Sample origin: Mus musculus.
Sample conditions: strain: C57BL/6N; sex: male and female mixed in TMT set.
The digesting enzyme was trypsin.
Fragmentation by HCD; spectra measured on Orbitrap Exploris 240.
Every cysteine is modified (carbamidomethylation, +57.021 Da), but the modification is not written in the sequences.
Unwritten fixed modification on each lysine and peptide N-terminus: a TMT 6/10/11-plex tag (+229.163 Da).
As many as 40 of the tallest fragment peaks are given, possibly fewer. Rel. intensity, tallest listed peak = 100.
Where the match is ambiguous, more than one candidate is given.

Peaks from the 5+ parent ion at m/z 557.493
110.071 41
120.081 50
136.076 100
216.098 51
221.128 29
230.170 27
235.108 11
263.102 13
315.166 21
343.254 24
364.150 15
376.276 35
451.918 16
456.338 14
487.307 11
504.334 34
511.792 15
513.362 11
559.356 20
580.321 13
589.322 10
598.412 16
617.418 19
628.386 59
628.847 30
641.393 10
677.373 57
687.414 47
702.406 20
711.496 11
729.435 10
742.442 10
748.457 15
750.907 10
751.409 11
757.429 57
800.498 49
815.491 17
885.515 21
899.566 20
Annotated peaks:
376.276 → y1 +K
504.334 → y2 +Q
617.418 → y3 +I
748.457 → y4 +M
885.515 → y5 +H
511.792 → y6 2+ +H
580.321 → y7 2+ +H
628.847 → y8 2+ +P
677.373 → y9 2+ +P
451.918 → y9 3+
750.907 → y10 2+ +F
343.254 → b1 +L
456.338 → b2 +L
513.362 → b3 +G
628.386 → b4 +D
757.429 → b5 +E
487.307 → y2-NH3
729.435 → a5
235.108 → internal FD-CO
263.102 → internal FD
364.150 → internal TFD
110.071 → H immonium
120.081 → F immonium
136.076 → Y immonium
230.170 → tag ion
751.409 → y10 2+ M+1
Top hit: LLGDEYTFDFPPHHHMIQK
Posterior probability: 99%
Modifications: only the fixed ones | Calculated monoisotopic mass: 2782.4307 Da | Share of listed intensity explained: 68% | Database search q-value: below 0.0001 | Taxon: Mus musculus | Observed mass: 2782.429 Da | Residues whose order the peaks leave open: Y6-D9